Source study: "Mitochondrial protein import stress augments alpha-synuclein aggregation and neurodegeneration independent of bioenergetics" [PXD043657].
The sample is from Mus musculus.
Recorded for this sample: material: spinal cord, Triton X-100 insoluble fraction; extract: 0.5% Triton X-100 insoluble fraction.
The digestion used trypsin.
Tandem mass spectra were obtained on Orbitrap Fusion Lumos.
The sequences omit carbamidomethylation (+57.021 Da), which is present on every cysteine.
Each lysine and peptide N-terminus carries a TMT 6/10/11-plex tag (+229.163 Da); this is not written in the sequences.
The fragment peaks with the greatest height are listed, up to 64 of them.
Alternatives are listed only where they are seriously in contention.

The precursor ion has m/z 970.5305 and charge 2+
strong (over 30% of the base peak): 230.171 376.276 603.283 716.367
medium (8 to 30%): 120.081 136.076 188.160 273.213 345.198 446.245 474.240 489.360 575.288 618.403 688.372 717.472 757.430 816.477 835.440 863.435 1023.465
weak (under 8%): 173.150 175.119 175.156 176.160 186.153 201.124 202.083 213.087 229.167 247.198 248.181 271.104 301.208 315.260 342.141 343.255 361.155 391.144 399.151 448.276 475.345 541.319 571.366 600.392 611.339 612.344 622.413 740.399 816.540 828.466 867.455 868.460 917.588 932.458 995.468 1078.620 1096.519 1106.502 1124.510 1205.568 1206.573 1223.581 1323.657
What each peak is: 376.276: y1, 489.360: y2, 618.403: y3, 717.472: y4, 816.540: y5, 917.588: y6, 345.198: b1, 474.240: b2, 603.283: b3, 716.367: b4, 863.435: b5, 1023.465: b6, 1124.510: b7, 1223.581: b8, 600.392: y3-18, 1106.502: b7-18, 1205.568: b8-18, 446.245: a2, 575.288: a3, 688.372: a4, 835.440: a5, 995.468: a6, 1096.519: a7, 201.124: int TV, 361.155: int CTV, 120.081: Imm-F, 230.171: cleaved tag, 1206.573: b8-18 13C
Likeliest peptide: DEELFCTVVELK
Confidence: 99%
Lower-ranked matches: -
Mods: only the fixed ones
Molecular formula: C81[13C]8H144N16[15N]2O27S
Mass error: +4.4 ppm
Measured neutral mass: 1939.046 Da
Order not shown by the fragments: none